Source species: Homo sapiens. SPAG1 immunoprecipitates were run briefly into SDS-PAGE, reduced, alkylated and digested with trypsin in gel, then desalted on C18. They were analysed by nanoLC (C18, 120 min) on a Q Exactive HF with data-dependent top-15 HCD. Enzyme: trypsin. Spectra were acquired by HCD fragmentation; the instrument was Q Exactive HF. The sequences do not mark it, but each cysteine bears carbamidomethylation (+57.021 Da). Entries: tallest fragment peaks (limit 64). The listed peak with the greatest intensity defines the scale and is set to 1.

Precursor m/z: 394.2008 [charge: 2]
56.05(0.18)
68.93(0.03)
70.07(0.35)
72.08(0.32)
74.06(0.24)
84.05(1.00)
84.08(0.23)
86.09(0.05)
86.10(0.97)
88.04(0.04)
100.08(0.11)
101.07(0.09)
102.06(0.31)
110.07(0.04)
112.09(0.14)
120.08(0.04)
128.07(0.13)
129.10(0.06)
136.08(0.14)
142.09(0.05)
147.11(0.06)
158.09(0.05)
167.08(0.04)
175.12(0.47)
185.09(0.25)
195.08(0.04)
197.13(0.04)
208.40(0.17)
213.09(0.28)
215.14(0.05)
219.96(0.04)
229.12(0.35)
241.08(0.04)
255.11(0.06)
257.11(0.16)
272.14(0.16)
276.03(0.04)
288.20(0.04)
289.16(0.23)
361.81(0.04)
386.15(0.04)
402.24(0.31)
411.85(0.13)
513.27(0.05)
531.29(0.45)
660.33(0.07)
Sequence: (+26)-TEEAVGR
Conf.: medium, 80%
Measured neutral mass: 786.387 Da
Peak annotations: y(1) (175.12), y(4) (402.24), y(5) (531.29), y(6) (660.33), b(1) (128.07), b(2) (257.11), b(3) (386.15), y(1)-NH3 (158.09), y(5)-H2O (513.27), a(1) (100.08), a(2) (229.12), immonium V (72.08), immonium T (74.06), immonium E-H2O (84.05), immonium E (102.06), immonium R-NH3 (112.09)